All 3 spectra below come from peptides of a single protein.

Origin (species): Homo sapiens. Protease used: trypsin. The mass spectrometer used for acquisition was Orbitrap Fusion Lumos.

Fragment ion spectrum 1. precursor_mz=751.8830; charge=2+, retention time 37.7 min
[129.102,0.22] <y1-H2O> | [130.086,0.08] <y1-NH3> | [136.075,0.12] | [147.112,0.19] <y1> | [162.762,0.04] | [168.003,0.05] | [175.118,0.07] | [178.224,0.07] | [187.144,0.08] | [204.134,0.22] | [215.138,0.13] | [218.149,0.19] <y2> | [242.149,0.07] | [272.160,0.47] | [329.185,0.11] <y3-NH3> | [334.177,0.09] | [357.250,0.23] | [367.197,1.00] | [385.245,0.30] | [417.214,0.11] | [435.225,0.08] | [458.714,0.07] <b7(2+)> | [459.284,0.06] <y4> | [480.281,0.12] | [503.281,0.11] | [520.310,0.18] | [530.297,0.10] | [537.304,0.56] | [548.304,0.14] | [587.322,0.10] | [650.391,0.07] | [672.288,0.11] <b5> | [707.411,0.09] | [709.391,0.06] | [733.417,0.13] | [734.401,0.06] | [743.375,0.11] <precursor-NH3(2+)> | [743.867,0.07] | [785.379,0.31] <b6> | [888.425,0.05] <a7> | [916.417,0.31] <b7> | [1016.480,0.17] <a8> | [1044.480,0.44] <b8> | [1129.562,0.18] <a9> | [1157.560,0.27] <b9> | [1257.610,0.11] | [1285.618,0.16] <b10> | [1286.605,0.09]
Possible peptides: {"RQEEELMQLQAK": "confident, 99%"}

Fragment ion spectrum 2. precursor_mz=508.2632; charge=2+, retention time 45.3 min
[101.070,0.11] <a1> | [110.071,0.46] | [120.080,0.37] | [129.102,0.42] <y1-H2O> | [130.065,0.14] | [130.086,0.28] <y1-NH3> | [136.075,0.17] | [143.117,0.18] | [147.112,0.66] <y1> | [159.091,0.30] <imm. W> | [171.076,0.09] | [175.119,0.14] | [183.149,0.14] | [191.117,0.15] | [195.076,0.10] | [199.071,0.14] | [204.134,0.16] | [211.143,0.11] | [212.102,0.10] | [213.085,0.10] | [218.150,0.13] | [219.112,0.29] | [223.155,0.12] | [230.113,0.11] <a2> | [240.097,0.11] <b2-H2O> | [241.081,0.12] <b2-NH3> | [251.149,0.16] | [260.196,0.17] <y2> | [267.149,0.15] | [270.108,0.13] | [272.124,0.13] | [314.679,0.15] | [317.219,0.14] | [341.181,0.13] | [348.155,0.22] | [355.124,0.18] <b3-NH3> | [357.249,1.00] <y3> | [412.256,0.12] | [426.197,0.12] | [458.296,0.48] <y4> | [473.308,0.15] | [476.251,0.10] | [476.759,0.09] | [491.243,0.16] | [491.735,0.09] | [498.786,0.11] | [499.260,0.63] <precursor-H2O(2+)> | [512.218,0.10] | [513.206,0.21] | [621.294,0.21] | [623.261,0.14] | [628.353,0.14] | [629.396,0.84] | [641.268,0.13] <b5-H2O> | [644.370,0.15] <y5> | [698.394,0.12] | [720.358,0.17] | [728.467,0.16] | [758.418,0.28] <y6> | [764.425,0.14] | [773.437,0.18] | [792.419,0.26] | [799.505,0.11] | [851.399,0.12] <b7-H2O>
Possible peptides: {"QENWTPLK": "confident, 99%"}

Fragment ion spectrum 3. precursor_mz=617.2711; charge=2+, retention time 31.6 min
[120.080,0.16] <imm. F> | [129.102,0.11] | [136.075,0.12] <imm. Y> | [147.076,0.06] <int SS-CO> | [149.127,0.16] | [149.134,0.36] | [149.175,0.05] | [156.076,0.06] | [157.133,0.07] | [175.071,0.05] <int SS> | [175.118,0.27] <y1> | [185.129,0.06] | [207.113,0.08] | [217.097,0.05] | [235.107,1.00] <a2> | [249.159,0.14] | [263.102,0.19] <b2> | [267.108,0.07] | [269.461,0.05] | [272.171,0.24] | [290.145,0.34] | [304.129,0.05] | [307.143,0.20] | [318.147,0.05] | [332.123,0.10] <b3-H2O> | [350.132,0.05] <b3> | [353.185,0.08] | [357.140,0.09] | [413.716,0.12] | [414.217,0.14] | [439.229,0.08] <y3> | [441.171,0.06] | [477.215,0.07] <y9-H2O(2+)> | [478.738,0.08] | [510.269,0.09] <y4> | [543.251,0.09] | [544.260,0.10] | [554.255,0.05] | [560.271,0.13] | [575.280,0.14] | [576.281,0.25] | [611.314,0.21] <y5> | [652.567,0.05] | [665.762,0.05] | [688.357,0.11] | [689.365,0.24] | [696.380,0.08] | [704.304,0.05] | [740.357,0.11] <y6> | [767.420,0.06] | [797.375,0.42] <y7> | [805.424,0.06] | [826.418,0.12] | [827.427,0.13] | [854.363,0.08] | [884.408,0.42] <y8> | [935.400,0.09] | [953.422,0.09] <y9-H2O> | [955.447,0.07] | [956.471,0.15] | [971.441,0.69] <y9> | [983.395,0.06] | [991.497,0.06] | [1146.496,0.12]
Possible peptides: {"DFSSGETATYR": "confident, 99%"}

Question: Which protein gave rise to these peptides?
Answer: Tyrosine-protein phosphatase non-receptor type 13 (PTPN13, Q12923).